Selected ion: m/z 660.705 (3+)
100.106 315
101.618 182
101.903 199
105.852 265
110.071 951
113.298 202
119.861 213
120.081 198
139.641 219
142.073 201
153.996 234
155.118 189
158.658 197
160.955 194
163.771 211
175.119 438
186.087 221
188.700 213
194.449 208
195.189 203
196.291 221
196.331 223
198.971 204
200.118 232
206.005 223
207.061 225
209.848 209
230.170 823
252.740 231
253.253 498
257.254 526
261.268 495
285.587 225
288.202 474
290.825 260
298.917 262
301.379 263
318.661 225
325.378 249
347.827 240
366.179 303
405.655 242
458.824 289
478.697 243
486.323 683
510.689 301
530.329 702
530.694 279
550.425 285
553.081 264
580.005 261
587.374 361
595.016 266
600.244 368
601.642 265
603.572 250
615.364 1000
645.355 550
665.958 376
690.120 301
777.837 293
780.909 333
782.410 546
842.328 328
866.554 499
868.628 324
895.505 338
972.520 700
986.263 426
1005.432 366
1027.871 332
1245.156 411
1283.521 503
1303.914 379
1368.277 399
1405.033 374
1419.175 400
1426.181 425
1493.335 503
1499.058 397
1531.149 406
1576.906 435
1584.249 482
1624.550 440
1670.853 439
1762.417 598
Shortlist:
1. K[TMT6plex]QELEDILHDLELR	very strong, 98%
Molecular formula: C84[13C]4H147N22[15N]O28
Calculated mass: 1979.0890 Da
Bonds covered: 9 of 13
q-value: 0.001
Protein: Myosin heavy chain (MGAL_10B062845, A0A8B6EPW8)
Measured neutral mass: 1979.093 Da
Residues the ladder does not order: K1-Q2, L4-D6, L11-E12
Ion assignments: b3 615.36, H immonium 110.07, whole tag 230.17, y4 530.33, b6 972.52, b2 486.32, y5 645.36, y6 782.41, y2 288.20, y1 175.12, a3 587.37, y7 895.51, int LHD 366.18

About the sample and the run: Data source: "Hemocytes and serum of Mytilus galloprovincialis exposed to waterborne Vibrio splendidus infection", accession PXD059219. Organism(s): Mytilus galloprovincialis. Sample details: run type: fraction series; material: hemocytes; tmt mix: 5 control and 5 Vibrio splendidus infected pools; fraction: high pH fraction 4. Peptides were generated by digestion with trypsin. The instrument used was LTQ Orbitrap Elite.